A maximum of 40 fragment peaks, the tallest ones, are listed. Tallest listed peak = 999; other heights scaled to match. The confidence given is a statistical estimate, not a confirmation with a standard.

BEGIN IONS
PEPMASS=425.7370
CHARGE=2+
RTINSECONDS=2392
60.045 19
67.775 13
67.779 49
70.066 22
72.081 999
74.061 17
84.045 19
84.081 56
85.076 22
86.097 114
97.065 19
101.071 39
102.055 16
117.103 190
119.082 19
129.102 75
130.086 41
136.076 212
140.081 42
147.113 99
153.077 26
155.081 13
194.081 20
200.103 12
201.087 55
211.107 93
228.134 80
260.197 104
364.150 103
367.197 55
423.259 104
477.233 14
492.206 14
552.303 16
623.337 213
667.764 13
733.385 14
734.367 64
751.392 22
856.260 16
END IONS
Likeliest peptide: VQAEYLK
Confidence: 99%
Theoretical neutral mass: 849.4596 Da
Mass error: -0.2 ppm
Source protein: Uncharacterized protein (CHLRE_08g372000v5, A0A2K3DH99)
Location: 291-297
Species: Chlamydomonas reinhardtii
Measured neutral mass: 849.459 Da
Identified fragments: Imm-V (72.081) | y5 (623.337) | Imm-Y (136.076) | Imm-L/I (86.097) | y2 (260.197) | y3 (423.259) | int. AEY (364.150) | y1 (147.113) | b2-17 (211.107) | b2 (228.134) | y1-18 (129.102) | y6-17 (734.367) | Imm-K-17 (84.081) | y6-18^2 (367.197) | int. AE (201.087) | y1-17 (130.086) | Imm-Q (101.071) | y6 (751.392) | Imm-E-18 (84.045) | y4 (552.303) | Imm-E (102.055) | y6-18 (733.385) | int. AEYL (477.233) | int. QAEY (492.206) | int. QA (200.103)

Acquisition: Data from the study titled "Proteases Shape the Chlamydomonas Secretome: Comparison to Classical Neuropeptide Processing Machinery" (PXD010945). The analysed material came from Chlamydomonas reinhardtii. Sample details: material: soluble secretome of mating gametes; extract: SDS-PAGE gel slice, tryptic digest. Digested with trypsin. Recorded on Orbitrap Fusion.